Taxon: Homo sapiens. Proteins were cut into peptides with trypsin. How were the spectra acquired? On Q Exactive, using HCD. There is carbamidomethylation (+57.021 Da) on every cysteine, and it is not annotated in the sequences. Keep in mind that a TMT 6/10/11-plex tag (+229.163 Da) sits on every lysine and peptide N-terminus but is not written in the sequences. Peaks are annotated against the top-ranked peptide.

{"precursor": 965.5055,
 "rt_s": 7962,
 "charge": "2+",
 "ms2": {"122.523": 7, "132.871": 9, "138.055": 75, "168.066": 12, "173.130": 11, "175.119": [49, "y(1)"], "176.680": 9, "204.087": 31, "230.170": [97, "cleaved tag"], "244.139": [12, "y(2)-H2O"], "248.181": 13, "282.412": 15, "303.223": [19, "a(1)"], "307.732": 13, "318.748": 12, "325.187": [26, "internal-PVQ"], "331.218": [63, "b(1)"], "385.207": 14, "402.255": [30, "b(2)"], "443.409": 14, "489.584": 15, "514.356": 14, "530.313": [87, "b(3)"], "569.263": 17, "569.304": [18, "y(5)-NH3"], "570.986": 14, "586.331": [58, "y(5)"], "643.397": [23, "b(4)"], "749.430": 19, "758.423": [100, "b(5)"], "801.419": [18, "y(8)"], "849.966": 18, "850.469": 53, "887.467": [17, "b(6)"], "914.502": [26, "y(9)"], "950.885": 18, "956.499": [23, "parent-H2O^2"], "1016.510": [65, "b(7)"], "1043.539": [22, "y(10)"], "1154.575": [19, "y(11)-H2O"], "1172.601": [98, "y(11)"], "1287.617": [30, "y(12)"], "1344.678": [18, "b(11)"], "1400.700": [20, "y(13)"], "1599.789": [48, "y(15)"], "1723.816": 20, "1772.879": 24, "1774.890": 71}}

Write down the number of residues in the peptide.
The peptide is 16 residues long.

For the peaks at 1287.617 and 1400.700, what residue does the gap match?
Delta = 113.083; match: leucine or isoleucine (L/I) (residue mass 113.084).

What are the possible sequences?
{"TAQLDEELGGTPVQSR": "confident, 99%"}

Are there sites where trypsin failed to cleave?
No.

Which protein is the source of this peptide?
Gelsolin (GSN, P06396), residues 510 to 525.

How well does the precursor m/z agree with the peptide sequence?
theoretical_mz=965.5076; error=-2.2 ppm.